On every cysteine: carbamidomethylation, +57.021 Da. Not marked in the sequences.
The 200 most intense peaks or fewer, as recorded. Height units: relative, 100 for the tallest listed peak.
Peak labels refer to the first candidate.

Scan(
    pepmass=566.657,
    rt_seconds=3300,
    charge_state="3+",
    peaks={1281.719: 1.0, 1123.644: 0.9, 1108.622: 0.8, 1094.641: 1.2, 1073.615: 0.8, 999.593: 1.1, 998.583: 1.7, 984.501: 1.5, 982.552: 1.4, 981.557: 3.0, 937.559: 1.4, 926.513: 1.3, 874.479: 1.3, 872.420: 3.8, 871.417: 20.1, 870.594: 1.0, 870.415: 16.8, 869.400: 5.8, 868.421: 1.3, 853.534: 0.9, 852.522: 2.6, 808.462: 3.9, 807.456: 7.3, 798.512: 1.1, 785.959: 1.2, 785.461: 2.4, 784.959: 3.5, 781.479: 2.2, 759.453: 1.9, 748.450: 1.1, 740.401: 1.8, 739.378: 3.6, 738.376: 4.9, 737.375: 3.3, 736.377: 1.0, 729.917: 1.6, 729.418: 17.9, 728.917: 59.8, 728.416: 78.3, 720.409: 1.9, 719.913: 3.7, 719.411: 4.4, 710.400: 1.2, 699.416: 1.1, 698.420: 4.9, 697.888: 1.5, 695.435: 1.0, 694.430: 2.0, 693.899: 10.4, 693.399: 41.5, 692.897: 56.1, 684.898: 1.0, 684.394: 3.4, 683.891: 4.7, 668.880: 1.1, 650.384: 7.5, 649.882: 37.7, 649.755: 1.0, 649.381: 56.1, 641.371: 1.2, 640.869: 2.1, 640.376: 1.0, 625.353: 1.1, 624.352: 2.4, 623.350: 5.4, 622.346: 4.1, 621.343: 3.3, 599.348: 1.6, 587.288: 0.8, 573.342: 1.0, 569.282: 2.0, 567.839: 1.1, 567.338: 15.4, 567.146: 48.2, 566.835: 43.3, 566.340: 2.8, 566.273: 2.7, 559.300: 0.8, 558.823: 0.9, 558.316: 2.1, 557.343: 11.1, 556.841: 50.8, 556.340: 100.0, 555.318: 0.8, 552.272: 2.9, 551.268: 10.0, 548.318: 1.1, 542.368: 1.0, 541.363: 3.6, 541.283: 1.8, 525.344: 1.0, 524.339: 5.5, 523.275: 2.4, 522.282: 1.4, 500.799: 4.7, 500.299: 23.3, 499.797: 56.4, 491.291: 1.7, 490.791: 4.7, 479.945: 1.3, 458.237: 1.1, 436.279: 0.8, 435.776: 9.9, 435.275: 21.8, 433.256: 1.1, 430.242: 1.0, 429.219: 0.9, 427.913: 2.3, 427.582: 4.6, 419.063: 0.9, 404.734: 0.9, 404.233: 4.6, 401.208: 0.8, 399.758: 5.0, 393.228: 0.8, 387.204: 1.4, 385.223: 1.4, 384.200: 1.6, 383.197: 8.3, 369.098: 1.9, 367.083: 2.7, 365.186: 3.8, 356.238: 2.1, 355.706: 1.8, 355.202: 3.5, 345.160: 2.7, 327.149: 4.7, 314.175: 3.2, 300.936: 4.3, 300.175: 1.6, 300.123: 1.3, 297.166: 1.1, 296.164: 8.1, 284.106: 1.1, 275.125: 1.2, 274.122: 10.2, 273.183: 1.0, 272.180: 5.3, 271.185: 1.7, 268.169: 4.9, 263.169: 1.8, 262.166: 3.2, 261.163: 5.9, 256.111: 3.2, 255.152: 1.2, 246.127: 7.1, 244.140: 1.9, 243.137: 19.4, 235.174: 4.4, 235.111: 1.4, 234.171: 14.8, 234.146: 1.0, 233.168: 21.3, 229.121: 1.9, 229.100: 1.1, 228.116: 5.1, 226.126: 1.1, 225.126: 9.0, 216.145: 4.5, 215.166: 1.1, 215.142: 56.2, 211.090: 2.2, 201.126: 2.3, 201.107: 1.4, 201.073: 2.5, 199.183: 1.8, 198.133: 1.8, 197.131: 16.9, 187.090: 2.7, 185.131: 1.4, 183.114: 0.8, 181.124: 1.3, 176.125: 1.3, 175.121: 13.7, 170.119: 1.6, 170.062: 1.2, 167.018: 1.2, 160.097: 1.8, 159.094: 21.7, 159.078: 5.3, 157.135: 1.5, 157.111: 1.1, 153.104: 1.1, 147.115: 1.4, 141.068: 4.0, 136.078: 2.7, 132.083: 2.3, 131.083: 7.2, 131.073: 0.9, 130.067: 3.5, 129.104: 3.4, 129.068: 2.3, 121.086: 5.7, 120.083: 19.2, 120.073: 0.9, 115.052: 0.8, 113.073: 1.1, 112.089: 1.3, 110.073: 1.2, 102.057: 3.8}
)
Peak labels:
a1: 102.057
immonium R-NH3: 112.089
int AS-CO: 131.083
int AS-H2O: 141.068
y1-H2O: 157.111
int LA-CO: 157.135
int AS: 159.078
immonium W: 159.094
immonium W 13C: 160.097
y1: 175.121
y1 13C: 176.125
int LA: 185.131
a2: 215.142
a2 13C: 216.145
b2-H2O: 225.126
b2: 243.137
b2 13C: 244.140
int SW-CO: 246.127
int SW-H2O: 256.111
int GLP: 268.169
y4++: 271.185
int WI-CO: 272.180
int WI-CO 13C: 273.183
int SW: 274.122
int SW 13C: 275.125
b3-H2O: 296.164
b3-H2O 13C: 297.166
int WI: 300.175
b3: 314.175
int ASW-H2O: 327.149
int ASW: 345.160
int SGLP: 355.202
y6++: 356.238
b4-H2O: 383.197
b4-H2O 13C: 384.200
y7++: 399.758
b4: 401.208
int WIE: 429.219
y8++: 435.275
y8++ 13C: 435.776
y8++ 13C2: 436.279
y9-H2O++: 490.791
y9-H2O++ 13C: 491.291
y9++: 499.797
y9++ 13C: 500.299
y9++ 13C2: 500.799
y4-NH3: 524.339
y4-NH3 13C: 525.344
y4: 541.363
y4 13C: 542.368
y10++: 556.340
y10++ 13C: 556.841
y10++ 13C2: 557.343
b5-H2O: 569.282
b5: 587.288
y11-H2O++: 640.376
y11-NH3++: 640.869
y11-NH3++ 13C: 641.371
y11++: 649.381
y11++ 13C: 649.882
y11++ 13C2: 650.384
y12-H2O++: 683.891
y12-H2O++ 13C: 684.394
y12-H2O++ 13C2: 684.898
y12++: 692.897
y12++ 13C: 693.399
y12++ 13C2: 693.899
y13-H2O++: 719.411
y13-H2O++ 13C: 719.913
y13-H2O++ 13C2: 720.409
y13++: 728.416
y13++ 13C: 728.917
y13++ 13C2: 729.418
y13++ 13C3: 729.917
y7-NH3: 781.479
y14++: 784.959
y14++ 13C: 785.461
y14++ 13C2: 785.959
y7: 798.512
y8-NH3: 852.522
y9-NH3: 981.557
y9-NH3 13C: 982.552
y9: 998.583
y9 13C: 999.593
y10-NH3: 1094.641
Putative IDs:
- ELASWIEASGLPIRR | very high, 99%
Modified residues: none | Molecular formula: C76H124N22O22 | Explained intensity: 68% | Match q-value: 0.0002 | Stretches of unproven order: G10-L11, P12-R14

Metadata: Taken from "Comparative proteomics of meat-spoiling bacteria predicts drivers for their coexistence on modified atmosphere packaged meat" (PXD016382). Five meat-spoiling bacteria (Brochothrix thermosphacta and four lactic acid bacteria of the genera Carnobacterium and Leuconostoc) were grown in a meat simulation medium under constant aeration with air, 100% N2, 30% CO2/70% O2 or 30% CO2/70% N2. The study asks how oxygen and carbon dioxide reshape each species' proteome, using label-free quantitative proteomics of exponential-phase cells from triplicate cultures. The sample: material: bacterial cells; medium: meat simulation medium; time: exponential growth phase. The proteins were cleaved with trypsin. For these measurements the instrument was Q Exactive HF-X and fragmentation was done by HCD.